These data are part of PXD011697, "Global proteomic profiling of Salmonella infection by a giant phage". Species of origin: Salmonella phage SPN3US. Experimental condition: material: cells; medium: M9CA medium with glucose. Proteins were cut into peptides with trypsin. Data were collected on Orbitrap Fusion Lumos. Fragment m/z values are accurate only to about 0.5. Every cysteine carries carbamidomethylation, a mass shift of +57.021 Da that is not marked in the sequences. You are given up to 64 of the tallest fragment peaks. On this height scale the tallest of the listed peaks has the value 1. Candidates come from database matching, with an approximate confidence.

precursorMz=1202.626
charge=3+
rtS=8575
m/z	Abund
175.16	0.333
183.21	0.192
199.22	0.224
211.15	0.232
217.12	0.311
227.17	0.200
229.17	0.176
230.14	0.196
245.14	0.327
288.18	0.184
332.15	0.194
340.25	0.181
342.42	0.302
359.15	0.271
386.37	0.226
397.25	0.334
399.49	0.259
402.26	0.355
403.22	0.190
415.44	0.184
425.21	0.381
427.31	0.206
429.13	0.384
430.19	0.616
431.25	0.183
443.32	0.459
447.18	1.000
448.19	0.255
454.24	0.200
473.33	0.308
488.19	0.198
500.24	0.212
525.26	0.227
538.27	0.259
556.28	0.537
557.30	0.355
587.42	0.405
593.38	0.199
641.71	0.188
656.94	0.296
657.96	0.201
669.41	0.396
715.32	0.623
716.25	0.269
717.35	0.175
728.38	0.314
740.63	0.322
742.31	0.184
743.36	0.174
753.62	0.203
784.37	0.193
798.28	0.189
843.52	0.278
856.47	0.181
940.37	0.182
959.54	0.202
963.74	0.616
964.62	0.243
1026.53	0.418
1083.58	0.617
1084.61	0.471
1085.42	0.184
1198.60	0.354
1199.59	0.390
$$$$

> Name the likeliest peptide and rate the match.
IIDTLIDAGADALELGVPFSDPLADGPTIQNANLR
Reliability: 0.99

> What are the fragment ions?
y1 = 175.16; a2 = 199.22; b2 = 227.17; y2 = 288.18; y3 = 402.26; b4-H2O = 425.21; b4 = 443.32; y4 = 473.33; b5-H2O = 538.27; b5 = 556.28; y5 = 587.42; b6 = 669.41; y6 = 715.32; y6 isotope = 716.25; y14++ = 740.63; b7 = 784.37; y18++ = 963.74; y9 = 1026.53; y10 = 1083.58; y10 isotope = 1084.61; y11 = 1198.60

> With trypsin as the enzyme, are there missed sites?
There are none.

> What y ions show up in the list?
y1, y2, y3, y4, y5, y6, y9, y10, y11, y14 and y18.

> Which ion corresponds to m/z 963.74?
At m/z 963.74 the ion is y18++, which denotes the last 18 residues (PFSDPLADGPTIQNANLR), charge 2+.